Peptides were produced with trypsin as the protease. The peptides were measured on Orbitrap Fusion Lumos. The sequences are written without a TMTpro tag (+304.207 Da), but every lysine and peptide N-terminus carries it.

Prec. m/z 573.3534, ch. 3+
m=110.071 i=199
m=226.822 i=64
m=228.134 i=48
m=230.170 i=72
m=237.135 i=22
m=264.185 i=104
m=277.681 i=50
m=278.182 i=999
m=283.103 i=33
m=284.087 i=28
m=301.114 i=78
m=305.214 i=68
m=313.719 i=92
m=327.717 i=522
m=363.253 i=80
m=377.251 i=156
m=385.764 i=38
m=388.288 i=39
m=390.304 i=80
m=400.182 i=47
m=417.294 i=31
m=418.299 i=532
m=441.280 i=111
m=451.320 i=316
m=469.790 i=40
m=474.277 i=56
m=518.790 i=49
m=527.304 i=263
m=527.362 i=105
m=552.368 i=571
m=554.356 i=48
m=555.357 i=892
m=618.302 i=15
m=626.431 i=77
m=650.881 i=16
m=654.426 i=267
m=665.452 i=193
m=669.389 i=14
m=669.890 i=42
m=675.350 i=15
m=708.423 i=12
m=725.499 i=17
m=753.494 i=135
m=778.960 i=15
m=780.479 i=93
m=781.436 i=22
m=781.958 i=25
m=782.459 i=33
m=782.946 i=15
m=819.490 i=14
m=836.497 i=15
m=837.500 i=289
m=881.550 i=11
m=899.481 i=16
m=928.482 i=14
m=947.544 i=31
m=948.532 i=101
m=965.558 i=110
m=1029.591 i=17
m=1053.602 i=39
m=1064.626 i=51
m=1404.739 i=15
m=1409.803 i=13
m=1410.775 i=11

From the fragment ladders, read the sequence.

The precursor sits at m/z 573.3534 with charge 3+, so the neutral mass is 1717.038 Da.

y ions, from the C-terminus, starting at water plus a proton (19.018):
y1 451.320: +432.302 = K(+304.21)
y2 552.368: +101.048 = T
y3 665.452: +113.084 = L/I
y4 780.479: +115.027 = D
y5 837.500: +57.021 = G
y6 965.558: +128.058 = Q
y7 1064.626: +99.068 = V
Last y ion to whole peptide (MH+): 653.42 = a gap of unknown composition

Series: b; read from: N-terminus; start: a proton (1.007):
b1 418.299: +417.292 = L/I with the terminal +304.21
b2 555.357: +137.058 = H
b3 654.426: +99.069 = V
b4 753.494: +99.068 = V
b5 881.550: +128.056 = Q
b7 1053.602: +172.052 = a mass that would fit D + G
End of the b ladder to MH+ - H2O: 646.43 = a gap of unknown composition

IHVVQGDITK, calculated mass 1717.038 Da, is the peptide that was matched. The ladders do not distinguish L from I.

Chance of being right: 0.99
Assigned peaks: {"H immonium": 110.071, "VQ internal": 228.134, "HV internal": 237.135, "b2++": 278.182, "QGD internal": 301.114, "cleaved tag": 305.214, "b3++": 327.717, "b4++": 377.251, "a1+": 390.304, "VQGD internal": 400.182, "b1+": 418.299, "b5++": 441.280, "y1+": 451.320, "b6++": 469.790, "y6-H2O++": 474.277, "b7-NH3++": 518.790, "b7++": 527.304, "a2+": 527.362, "y2+": 552.368, "b2+": 555.357, "a3+": 626.431, "y9++": 650.881, "b3+": 654.426, "y3+": 665.452, "a4+": 725.499, "b4+": 753.494, "y4+": 780.479, "y5-H2O+": 819.490, "y5+": 837.500, "b5+": 881.550, "y6-H2O+": 947.544, "y6-NH3+": 948.532, "y6+": 965.558, "b7+": 1053.602, "y7+": 1064.626}